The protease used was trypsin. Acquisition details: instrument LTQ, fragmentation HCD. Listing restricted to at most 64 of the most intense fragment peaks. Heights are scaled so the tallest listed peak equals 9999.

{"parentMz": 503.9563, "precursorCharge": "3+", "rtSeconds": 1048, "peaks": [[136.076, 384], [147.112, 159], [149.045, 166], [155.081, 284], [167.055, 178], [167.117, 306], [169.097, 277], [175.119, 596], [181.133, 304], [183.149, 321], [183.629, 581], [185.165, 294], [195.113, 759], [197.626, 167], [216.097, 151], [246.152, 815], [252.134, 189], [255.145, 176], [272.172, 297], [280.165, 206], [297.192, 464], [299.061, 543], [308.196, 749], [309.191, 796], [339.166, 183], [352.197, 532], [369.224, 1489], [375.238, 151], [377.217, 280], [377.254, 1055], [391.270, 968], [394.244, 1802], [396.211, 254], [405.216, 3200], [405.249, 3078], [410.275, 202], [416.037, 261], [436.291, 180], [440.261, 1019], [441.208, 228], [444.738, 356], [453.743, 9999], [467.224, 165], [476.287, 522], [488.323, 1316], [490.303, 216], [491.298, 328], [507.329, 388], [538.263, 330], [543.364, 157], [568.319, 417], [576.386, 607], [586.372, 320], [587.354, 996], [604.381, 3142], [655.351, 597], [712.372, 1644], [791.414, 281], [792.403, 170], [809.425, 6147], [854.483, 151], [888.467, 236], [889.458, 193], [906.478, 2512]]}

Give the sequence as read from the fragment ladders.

Precursor m/z 503.9563 at 3+ works out to 1508.847 Da neutral mass.

y series read C-terminus first; origin at water plus a proton (19.018):
y1 175.119: +156.101 = R
y2 272.172: +97.053 = P
y3 369.224: +97.052 = P
y4 440.261: +71.037 = A
y5 568.319: +128.058 = Q
y6 655.351: +87.032 = S
y7 712.372: +57.021 = G
y8 809.425: +97.053 = P
y9 906.478: +97.053 = P
Spacing between the final y ion and MH+: 603.38 = a gap of unknown composition

b fragments, read from the N-terminus, starting with one proton (1.007):
b? 297.192: +296.185 = a gap of unknown composition
b? 394.244: +97.052 = P
b? 491.298: +97.054 = P
b? 604.381: +113.083 = L/I

What the steps support is <296.185>PPLPPGSQAPPR; they leave the rest open. Any L could be I.

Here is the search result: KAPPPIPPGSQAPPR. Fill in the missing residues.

- KAP: calculated 296.185, observed 296.185
Calculated mass 1508.846 Da; observed 1508.847 Da.

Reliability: 99%
Explained peaks: 155.081 -> int. PG, 167.117 -> int. PP-CO, 169.097 -> int. AP, 175.119 -> y1, 195.113 -> int. PP, 197.626 -> b4(2+), 216.097 -> int. SQ, 246.152 -> b5(2+), 252.134 -> int. PPG, 255.145 -> y2-NH3, 272.172 -> y2, 280.165 -> b3-NH3, 297.192 -> b3, 308.196 -> int. PPI, 339.166 -> int. PPGS, 352.197 -> y3-NH3, 369.224 -> y3, 377.217 -> b4-NH3, 394.244 -> b4, 396.211 -> y8-H2O(2+), 405.216 -> y8(2+), 405.249 -> int. PPPI, 440.261 -> y4, 441.208 -> int. PGSQA, 444.738 -> y9-H2O(2+), 453.743 -> y9(2+), 467.224 -> int. PPGSQ, 491.298 -> b5, 538.263 -> int. PPGSQA, 568.319 -> y5, 576.386 -> a6, 586.372 -> b6-H2O, 587.354 -> b6-NH3, 604.381 -> b6, 655.351 -> y6, 712.372 -> y7, 791.414 -> y8-H2O, 792.403 -> y8-NH3, 809.425 -> y8, 888.467 -> y9-H2O, 889.458 -> y9-NH3, 906.478 -> y9